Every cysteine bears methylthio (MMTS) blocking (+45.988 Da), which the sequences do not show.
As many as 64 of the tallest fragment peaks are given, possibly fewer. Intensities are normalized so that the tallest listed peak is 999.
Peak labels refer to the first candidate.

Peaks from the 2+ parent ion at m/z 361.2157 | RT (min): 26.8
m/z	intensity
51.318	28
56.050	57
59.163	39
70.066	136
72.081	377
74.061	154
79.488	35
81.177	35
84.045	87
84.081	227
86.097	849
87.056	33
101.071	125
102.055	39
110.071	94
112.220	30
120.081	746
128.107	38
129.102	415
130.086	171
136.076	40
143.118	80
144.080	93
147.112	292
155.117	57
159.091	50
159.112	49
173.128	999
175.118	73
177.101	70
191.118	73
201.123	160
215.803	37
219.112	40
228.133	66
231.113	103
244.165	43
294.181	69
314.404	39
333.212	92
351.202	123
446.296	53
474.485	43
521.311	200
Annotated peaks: y1 (147.112), y2 (294.181), y3 (351.202), y5 (521.311), b2 (201.123), y1-H2O (129.102), y1-NH3 (130.086), a1 (74.061), a2 (173.128), int GLG (228.133), V immonium (72.081), K-NH3 immonium (84.081), L/I immonium (86.097), F immonium (120.081)
ID: TVGLGFK
Estimated probability: 95%
Modifications: none
Elemental formula: C34H56N8O9
Calculated monoisotopic mass: 720.4170 Da
Share of listed intensity explained: 73%
Bond coverage: 4 of 6
From protein: Small ribosomal subunit protein uS17 (LOC103508035, A0A1S3CZ68)
Protein positions: 33-39
Protein's organism: Diaphorina citri
Observed mass: 720.417 Da
Order not fixed by the main ion series: T1-V2, G3-L4

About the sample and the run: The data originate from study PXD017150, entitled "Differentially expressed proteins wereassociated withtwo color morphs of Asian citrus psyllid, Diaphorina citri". Source organism: Diaphorina citri. The proteins were cleaved with trypsin. MS/MS acquired on Q Exactive.